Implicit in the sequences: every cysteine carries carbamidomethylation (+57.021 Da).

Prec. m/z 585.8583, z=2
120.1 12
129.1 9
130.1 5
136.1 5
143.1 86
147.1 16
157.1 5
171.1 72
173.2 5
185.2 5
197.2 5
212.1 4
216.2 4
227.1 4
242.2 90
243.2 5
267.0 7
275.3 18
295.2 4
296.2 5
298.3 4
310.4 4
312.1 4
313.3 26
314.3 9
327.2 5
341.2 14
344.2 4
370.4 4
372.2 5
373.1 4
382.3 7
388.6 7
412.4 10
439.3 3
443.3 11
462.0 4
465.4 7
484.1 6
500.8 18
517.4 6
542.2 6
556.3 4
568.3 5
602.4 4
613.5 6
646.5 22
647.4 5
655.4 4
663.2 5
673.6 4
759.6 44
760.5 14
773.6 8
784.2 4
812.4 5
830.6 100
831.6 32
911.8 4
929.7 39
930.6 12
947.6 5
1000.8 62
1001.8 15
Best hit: AVAVAIEEIKK - 99%
Calculated mass: 1169.7020 Da
Mass error: +0.1 ppm
Bonds covered: 8 of 10
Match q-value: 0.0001
From protein: Chaperonin GroEL (groEL, Q9RWQ9)
Protein's organism: Deinococcus radiodurans
Order not shown by the fragments: A1-V2, E8-I9
Peak assignments:
120.1 12 ?
129.1 9 y1-H2O
130.1 5 ?
136.1 5 ?
143.1 86 a2
147.1 16 y1
157.1 5 ?
171.1 72 b2
173.2 5 ?
185.2 5 ?
197.2 5 ?
212.1 4 ?
216.2 4 ?
227.1 4 ?
242.2 90 b3
243.2 5 ?
267.0 7 ?
275.3 18 y2
295.2 4 ?
296.2 5 ?
298.3 4 ?
310.4 4 ?
312.1 4 ?
313.3 26 a4
314.3 9 ?
327.2 5 ?
341.2 14 b4
344.2 4 ?
370.4 4 y3-H2O
372.2 5 ?
373.1 4 ?
382.3 7 ?
388.6 7 ?
412.4 10 b5
439.3 3 ?
443.3 11 ?
462.0 4 ?
465.4 7 ?
484.1 6 ?
500.8 18 y9^2
517.4 6 y4
542.2 6 ?
556.3 4 ?
568.3 5 ?
602.4 4 ?
613.5 6 ?
646.5 22 y5
647.4 5 y5+i
655.4 4 ?
663.2 5 ?
673.6 4 ?
759.6 44 y6
760.5 14 y6+i
773.6 8 ?
784.2 4 ?
812.4 5 ?
830.6 100 y7
831.6 32 y7+i
911.8 4 y8-H2O
929.7 39 y8
930.6 12 y8+i
947.6 5 ?
1000.8 62 y9
1001.8 15 y9+i

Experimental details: Peptides were generated by digestion with trypsin. Fragmentation by HCD. The fragment scans are low resolution (about ±0.5 m/z).